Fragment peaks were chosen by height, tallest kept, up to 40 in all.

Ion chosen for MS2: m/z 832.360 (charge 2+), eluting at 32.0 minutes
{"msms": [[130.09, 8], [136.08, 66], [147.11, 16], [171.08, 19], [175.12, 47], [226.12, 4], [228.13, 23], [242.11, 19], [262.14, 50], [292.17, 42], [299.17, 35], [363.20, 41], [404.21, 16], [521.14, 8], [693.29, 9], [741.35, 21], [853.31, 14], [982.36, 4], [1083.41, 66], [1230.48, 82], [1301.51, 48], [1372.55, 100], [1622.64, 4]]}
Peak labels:
ion	m/z
y1+ +K	147.11
y2+ +D	262.14
y4+ +AA	404.21
y6+ +C(+57.02)Q(+0.98)	693.29
y7+ +C(+57.02)	853.31
y8+ +E	982.36
y9+ +T	1083.41
y10+ +F	1230.48
y11+ +A	1301.51
y12+ +A	1372.55
b2+ +YK	292.17
b3+ +A	363.20
y1-NH3+	130.09
int(C(+57.02)C(+57.02)Q(+0.98)A)	521.14
imm(Y)	136.08
Sequence: YKAAFTEC(+57.02)C(+57.02)Q(+0.98)AADK 0.99
Elemental formula: C70H106N18O25S2
Matched intensity: 77%
Bonds covered: 10 of 13
Source protein: Albumin (ALB, P02768)
Position in protein: 185-198

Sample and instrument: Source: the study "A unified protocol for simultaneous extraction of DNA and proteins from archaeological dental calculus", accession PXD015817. Organism of origin: Homo sapiens. Protease used: trypsin. The instrument was Q Exactive.